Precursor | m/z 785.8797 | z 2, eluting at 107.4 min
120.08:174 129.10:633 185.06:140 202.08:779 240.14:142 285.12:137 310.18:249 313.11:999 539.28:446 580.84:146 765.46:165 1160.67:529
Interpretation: DS[+79.9663]QPANILLTQKY (confidence 0.90)
Mods: phosphorylation on S2 | Formula: C66H108N17O25P | Theoretical neutral mass: 1569.7440 Da | Precursor mass error: +0.5 ppm | Explained intensity: 59% | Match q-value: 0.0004 | Species: Caenorhabditis elegans | Observed mass: 1569.745 Da | Residues whose order the peaks leave open: D1-Q3, P4-I7, T10-Q11, K12-Y13
Peak annotations: 313.11 [b3-H3PO4+], 1160.67 [y10+], 539.28 [y4+], 310.18 [y2+], 765.46 [y6+], 580.84 [y10++], 185.06 [b2-H3PO4+]

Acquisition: The sample under study is from Caenorhabditis elegans. Conditions of this sample: material: whole animals, neuronal proteins labelled by TurboID; genotype: pan-neuronal pkc-1(A160E) gain of function; pan-neuronal TurboID; time: young adult; extract: streptavidin-enriched proteins, phosphopeptides. Digestion enzyme: trypsin. Measured on Q Exactive HF (HCD).